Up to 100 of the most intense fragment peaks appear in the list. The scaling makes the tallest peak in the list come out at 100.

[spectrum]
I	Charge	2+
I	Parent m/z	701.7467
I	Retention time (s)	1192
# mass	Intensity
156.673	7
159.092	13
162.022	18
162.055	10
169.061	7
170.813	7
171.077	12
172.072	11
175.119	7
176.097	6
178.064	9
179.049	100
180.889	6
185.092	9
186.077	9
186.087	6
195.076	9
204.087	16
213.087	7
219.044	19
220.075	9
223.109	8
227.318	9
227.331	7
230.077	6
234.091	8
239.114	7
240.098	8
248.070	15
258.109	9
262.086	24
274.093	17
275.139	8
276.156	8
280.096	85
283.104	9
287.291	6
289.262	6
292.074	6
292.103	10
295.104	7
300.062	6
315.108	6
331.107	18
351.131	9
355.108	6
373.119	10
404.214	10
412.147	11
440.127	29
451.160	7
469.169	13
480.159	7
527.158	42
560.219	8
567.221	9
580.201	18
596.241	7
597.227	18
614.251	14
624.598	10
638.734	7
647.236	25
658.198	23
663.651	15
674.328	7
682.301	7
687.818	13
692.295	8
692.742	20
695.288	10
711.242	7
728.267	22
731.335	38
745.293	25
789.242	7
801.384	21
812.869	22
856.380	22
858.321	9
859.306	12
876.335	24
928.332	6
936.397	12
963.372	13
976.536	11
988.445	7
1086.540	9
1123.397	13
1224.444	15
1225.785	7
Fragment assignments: 169.061 b(2)-NH3+ | 172.072 int. NG | 179.049 y(1)+ | 186.087 b(2)+ | 220.075 int. SC[Carbamidomethyl]-CO | 248.070 int. SC[Carbamidomethyl] | 262.086 y(2)-H2O+ | 280.096 y(2)+ | 412.147 b(4)-NH3+ | 440.127 y(3)+ | 469.169 b(5)-NH3+ | 480.159 int. MSC[Carbamidomethyl]T | 527.158 y(4)+ | 596.241 b(6)-H2O+ | 597.227 b(6)-NH3+ | 614.251 b(6)+ | 658.198 y(5)+ | 692.742 p-H2O++ | 728.267 b(7)-NH3+ | 745.293 b(7)+ | 789.242 y(6)+ | 858.321 b(8)-H2O+ | 859.306 b(8)-NH3+ | 876.335 b(8)+ | 963.372 b(9)+ | 1123.397 b(10)+ | 1224.444 b(11)+
Assignment: QGENGQMMSC[Carbamidomethyl]TC[Carbamidomethyl]
Reliability: very high, 99%
Not ruled out: none
Molecular formula: C50H83N17O22S4
Monoisotopic mass: 1401.4781 Da
Precursor error: +0.5 ppm
Cleavages seen: 7 of 11
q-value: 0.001

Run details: Sample conditions: material: plasma. The digest was prepared with trypsin. Ion dissociation was performed by HCD.